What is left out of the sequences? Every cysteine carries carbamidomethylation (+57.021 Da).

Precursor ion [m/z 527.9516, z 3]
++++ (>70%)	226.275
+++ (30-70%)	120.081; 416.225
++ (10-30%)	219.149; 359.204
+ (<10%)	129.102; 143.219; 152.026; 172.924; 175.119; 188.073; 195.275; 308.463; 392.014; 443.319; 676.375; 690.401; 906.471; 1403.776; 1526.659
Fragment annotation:
| m/z | ion |
|---|---|
| 120.081 | immonium F |
| 175.119 | y1+ |
| 219.149 | a2+ |
| 359.204 | y3+ |
| 416.225 | y4+ |
| 676.375 | y6+ |
| 690.401 | b6+ |
| 906.471 | b8+ |
Interpretation: FVKPAFDTFIGPSR - high
PTMs: none
Elemental formula: C76H112N18O19
Share of listed intensity explained: 46%
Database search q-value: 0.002
Protein: Uridine kinase (CHLRE_16g681850v5, A0A2K3CV13)
Protein positions: 197-210
Organism: Chlamydomonas reinhardtii
Precursor neutral mass: 1580.833 Da

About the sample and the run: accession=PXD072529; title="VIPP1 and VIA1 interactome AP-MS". Species listed for the study: Synechocystis sp. PCC 6803 and Chlamydomonas reinhardtii. Sample conditions: extract: co-immunoprecipitation eluate, in-gel trypsin digest. Protease: trypsin. Which fragmentation method? HCD.